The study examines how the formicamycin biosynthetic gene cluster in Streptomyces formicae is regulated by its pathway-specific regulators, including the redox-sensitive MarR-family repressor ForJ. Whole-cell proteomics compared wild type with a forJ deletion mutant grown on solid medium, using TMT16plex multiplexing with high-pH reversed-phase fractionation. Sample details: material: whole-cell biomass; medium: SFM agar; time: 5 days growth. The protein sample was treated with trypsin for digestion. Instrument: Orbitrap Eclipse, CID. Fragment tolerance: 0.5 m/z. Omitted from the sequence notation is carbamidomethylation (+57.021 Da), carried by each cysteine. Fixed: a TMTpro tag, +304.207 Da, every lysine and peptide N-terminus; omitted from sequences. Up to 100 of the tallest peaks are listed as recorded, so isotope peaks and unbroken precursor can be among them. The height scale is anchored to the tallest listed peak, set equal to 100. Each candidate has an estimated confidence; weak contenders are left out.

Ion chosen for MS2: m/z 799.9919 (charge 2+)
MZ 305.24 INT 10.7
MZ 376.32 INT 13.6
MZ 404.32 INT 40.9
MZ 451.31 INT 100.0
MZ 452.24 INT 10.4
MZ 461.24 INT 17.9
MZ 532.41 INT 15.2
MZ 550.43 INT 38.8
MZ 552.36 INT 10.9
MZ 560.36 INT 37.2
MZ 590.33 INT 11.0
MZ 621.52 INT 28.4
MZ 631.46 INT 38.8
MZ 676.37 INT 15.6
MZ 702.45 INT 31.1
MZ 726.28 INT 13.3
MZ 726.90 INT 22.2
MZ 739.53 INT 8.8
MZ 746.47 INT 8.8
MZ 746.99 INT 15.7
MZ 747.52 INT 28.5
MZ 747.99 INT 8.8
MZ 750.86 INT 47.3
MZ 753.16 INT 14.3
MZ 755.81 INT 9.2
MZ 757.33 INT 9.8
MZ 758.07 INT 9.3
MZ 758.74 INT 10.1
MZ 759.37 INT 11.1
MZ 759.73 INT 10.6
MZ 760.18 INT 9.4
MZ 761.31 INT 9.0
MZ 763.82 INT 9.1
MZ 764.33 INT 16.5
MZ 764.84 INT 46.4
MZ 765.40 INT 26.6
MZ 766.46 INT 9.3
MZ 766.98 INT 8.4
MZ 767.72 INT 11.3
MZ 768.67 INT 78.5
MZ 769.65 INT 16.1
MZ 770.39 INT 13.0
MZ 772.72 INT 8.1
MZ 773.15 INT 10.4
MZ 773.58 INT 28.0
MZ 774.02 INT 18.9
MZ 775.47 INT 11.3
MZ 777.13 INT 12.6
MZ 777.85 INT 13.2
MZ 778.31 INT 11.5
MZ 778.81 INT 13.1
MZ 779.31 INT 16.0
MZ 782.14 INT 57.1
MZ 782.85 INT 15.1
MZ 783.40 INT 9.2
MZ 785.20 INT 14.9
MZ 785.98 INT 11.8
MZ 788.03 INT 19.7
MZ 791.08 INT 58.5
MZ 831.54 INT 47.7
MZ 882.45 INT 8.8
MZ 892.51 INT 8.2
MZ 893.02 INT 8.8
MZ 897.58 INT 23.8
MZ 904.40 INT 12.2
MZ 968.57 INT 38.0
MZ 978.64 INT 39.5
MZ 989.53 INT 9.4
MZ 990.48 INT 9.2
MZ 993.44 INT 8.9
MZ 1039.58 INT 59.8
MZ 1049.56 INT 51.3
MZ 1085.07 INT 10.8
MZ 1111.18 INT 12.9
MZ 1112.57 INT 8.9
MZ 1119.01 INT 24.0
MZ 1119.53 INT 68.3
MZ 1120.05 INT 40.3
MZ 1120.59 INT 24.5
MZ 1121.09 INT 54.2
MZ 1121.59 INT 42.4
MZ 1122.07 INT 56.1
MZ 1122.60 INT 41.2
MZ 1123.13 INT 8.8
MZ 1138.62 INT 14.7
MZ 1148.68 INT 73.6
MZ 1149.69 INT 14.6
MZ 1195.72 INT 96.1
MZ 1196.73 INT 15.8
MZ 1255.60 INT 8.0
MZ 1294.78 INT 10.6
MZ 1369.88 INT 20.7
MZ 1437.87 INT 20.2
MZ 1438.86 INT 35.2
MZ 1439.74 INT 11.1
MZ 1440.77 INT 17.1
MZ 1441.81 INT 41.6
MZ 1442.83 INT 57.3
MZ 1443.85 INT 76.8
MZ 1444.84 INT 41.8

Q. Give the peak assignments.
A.
| m/z | ion |
|---|---|
| 376.32 | a1 |
| 404.32 | b1 |
| 451.31 | y1 |
| 452.24 | y1 isotope |
| 461.24 | b2 |
| 532.41 | a3 or y2-H2O |
| 550.43 | y2 |
| 560.36 | b3 |
| 621.52 | y3 |
| 631.46 | b4 |
| 702.45 | b5 |
| 768.67 | y4 |
| 769.65 | y4 isotope |
| 791.08 | prec-H2O++ |
| 831.54 | b6 |
| 897.58 | y5 |
| 968.57 | y6 |
| 978.64 | b7 |
| 1039.58 | y7 |
| 1049.56 | b8 |
| 1138.62 | y8 |
| 1148.68 | b9 |
| 1149.69 | b9 isotope |
| 1195.72 | y9 |
| 1196.73 | y9 isotope |

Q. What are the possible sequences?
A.
#1 VGVAAEFAVK [confident, 99%]